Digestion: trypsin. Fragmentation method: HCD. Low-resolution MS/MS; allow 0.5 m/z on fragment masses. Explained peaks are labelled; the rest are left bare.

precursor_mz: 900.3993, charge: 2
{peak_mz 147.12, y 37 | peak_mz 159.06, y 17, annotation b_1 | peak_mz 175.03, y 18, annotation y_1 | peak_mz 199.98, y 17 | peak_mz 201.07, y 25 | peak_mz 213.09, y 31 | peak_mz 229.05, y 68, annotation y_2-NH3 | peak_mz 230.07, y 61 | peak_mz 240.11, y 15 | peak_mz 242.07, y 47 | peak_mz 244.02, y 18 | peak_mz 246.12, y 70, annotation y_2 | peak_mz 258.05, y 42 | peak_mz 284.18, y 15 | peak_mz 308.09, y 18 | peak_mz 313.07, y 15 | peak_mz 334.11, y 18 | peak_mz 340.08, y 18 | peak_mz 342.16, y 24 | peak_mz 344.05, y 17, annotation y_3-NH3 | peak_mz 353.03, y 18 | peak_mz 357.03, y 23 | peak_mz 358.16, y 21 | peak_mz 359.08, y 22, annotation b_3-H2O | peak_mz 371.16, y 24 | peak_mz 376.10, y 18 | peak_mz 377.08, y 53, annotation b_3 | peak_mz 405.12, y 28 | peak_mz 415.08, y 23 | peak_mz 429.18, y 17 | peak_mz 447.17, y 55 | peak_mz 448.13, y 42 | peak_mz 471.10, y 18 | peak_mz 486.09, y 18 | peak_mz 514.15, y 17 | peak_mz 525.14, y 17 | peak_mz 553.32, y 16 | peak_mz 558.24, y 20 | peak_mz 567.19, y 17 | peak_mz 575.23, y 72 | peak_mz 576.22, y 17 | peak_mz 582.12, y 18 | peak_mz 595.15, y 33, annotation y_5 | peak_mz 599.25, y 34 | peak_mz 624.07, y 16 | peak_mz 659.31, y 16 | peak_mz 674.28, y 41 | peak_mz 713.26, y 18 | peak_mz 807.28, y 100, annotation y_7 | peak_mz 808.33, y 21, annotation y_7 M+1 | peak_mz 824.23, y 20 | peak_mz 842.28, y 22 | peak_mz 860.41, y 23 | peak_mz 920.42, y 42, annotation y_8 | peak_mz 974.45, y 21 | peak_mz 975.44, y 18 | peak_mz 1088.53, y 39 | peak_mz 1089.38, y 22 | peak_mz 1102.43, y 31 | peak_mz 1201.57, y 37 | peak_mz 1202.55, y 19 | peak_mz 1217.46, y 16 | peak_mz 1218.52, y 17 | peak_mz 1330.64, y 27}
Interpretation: (carb)-DAFAADM(ox)VLPDSFDAR (confidence 85%)
Modifications: carbamylation on the N-terminus and oxidation on M7
Calculated mass: 1798.7832 Da
Mass error: +0.5 ppm
Intensity explained: 26%
Precursor neutral mass: 1798.784 Da
Residues the ladder does not order: A2-F3, A4-V8, P10-D11, S12-D14